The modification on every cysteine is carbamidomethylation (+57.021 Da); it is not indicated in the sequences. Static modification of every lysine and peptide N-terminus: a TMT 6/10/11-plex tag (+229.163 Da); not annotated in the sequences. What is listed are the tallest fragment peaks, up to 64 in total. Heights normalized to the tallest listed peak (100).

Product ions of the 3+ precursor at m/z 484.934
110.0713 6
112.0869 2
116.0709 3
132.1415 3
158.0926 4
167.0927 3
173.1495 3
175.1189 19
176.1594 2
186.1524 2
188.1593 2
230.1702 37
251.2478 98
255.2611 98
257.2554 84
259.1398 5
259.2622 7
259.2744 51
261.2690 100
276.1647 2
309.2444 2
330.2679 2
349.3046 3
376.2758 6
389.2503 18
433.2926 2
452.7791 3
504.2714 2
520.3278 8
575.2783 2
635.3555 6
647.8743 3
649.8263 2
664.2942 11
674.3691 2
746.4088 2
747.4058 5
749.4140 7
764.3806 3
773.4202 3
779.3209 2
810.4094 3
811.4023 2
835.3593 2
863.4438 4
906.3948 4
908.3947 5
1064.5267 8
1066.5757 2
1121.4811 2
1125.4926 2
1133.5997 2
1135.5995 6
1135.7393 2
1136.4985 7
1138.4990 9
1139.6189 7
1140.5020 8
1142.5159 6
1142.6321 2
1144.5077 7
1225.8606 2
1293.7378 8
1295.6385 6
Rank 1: SKDCDLTR [90%]
Modifications: only the fixed ones
Formula: C54[13C]8H107N15[15N]2O20S
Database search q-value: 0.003
Source protein: Uncharacterized protein (MGAL_10B021685, A0A8B6E213)
Species: Mytilus galloprovincialis
Neutral mass: 1451.780 Da
Order not shown by the fragments: S1-K2
Matched peaks:
* 230.17 = tag ion
* 175.12 = y1
* 389.25 = y3
* 664.29 = y5
* 1064.53 = b5
* 259.14 = y2-NH3
* 158.09 = y1-NH3
* 112.09 = R-NH3 immonium
* 504.27 = y4
* 779.32 = y6
* 276.16 = y2

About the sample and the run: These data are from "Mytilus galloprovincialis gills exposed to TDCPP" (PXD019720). The sample under study is from Mytilus galloprovincialis. Sample conditions: run type: fraction series; material: gills; mixed conditions: control, solvent control (acetone) and TDCPP 10 µg/L at 7 and 28 days; extract: high pH reversed-phase peptide fraction; fraction: fraction 4. The protease used was trypsin. MS used: LTQ Orbitrap Elite.